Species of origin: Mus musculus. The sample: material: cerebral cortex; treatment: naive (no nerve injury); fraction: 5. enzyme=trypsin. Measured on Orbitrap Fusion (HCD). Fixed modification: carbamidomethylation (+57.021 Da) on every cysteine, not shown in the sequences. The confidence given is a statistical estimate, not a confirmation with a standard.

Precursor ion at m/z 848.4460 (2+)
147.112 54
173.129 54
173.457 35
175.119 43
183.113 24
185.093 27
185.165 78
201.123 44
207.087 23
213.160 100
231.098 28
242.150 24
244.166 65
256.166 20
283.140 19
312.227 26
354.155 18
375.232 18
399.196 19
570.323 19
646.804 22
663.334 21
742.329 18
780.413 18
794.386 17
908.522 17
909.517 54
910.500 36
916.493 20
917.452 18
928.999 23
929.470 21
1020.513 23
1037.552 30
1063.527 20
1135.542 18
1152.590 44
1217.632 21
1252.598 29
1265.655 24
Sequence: TVTEIDEKEYISLR [0.99]
Intensity explained: 27%; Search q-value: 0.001; Organism: Mus musculus; Observed mass: 1694.877 Da
Identified fragments: 175.119 -> y1 | 375.232 -> y3 | 780.413 -> y6 | 908.522 -> y7 | 1037.552 -> y8 | 1152.590 -> y9 | 1265.655 -> y10 | 201.123 -> b2 | 1135.542 -> y9-17 | 183.113 -> b2-18 | 173.129 -> a2